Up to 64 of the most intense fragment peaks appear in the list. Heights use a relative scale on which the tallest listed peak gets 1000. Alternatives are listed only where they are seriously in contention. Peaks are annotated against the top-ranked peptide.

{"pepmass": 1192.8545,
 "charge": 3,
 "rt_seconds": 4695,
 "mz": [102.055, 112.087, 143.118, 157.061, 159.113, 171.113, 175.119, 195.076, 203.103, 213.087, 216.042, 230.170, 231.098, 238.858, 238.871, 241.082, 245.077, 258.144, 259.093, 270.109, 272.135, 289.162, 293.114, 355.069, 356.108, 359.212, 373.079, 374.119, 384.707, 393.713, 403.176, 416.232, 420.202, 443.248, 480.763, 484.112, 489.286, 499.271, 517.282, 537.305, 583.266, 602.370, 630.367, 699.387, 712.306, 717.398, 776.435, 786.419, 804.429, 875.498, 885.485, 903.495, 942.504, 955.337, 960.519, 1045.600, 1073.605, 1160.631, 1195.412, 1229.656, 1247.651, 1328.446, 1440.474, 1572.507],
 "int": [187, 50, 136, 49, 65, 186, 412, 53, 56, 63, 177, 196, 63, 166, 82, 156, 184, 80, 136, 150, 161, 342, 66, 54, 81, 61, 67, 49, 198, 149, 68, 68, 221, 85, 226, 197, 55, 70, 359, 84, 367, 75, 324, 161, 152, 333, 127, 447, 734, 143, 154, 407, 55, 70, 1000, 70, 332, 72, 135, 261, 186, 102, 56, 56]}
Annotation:
E immonium 102.055
R-NH3 immonium 112.087
int. GL-CO 143.118
int. GL 171.113
y1 175.119
int. TE-CO 203.103
int. TE-H2O 213.087
Y(ph) immonium 216.042
whole tag 230.170
int. TE 231.098
int. EE-H2O 241.082
int. ED 245.077
int. GLS 258.144
int. EE 259.093
y2-NH3 272.135
y2 289.162
int. EY 293.114
int. EY[+79.9663]-H2O 355.069
int. EED-H2O 356.108
b1 359.212
int. EY[+79.9663] 373.079
int. EED 374.119
y3-NH3 403.176
b2 416.232
y3 420.202
a3 489.286
b3-H2O 499.271
b3 517.282
y4 583.266
a4 602.370
b4 630.367
b5-H2O 699.387
y5 712.306
b5 717.398
a6 776.435
b6-H2O 786.419
b6 804.429
a7 875.498
b7-H2O 885.485
b7 903.495
b8-H2O 942.504
y6 955.337
b8 960.519
b9 1073.605
b10 1160.631
y8-H2O 1195.412
b11-H2O 1229.656
y9 1328.446
y10-NH3 1440.474
y11 1572.507
First choice: [+229.1629]-EGTLSSVGLSSVLGTEEEDEDEEY[+79.9663]EYMNR 99%
Modifications: a TMT 6/10/11-plex tag on the N-terminus and phosphorylation on Y24
Chemical formula: C143[13C]4H228N34[15N]O64PS
Calculated monoisotopic mass: 3575.5225 Da
Mass error: +5.4 ppm
Cleavages seen: 18 of 28
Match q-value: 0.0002
Source protein: Receptor tyrosine-protein kinase erbB-3 (ERBB3, P21860)
Location: 1174-1202
Precursor neutral mass: 3575.542 Da

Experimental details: organism=Homo sapiens. Digestion of the proteins employed trypsin. Measured on Q Exactive (HCD).